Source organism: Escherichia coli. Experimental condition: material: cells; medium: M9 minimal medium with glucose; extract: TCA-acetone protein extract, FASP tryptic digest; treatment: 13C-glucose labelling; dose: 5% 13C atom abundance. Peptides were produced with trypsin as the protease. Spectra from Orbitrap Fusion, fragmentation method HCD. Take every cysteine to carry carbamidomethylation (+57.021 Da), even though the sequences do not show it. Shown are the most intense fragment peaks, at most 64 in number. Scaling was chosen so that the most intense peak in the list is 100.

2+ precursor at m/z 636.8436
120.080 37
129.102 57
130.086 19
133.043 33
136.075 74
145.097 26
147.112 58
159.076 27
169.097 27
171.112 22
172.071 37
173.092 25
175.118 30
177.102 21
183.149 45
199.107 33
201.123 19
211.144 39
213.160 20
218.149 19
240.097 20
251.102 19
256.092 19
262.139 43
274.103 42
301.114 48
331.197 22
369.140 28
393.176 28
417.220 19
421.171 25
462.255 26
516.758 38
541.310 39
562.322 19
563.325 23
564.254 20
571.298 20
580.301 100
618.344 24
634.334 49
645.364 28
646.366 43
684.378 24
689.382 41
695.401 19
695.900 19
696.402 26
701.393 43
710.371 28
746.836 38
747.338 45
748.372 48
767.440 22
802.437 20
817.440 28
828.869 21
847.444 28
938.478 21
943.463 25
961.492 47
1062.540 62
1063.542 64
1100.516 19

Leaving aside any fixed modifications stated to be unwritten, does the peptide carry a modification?
No.

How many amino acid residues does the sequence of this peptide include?
It has 13 residues.

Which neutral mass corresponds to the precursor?
1271.673 Da; that is (m/z − 1.00728) times 2.

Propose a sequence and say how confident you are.
LPTGSGANISIDK
Match confidence: 0.99

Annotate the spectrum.
147.112: y1, 262.139: y2, 462.255: y4, 689.382: y6, 817.440: y8, 961.492: y10, 1062.540: y11, 580.301: y12^2+, 211.144: b2, 129.102: y1-18, 130.086: y1-17, 571.298: y12-18^2+, 183.149: a2, 1063.542: y11 isotope

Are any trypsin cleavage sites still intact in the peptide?
None were missed.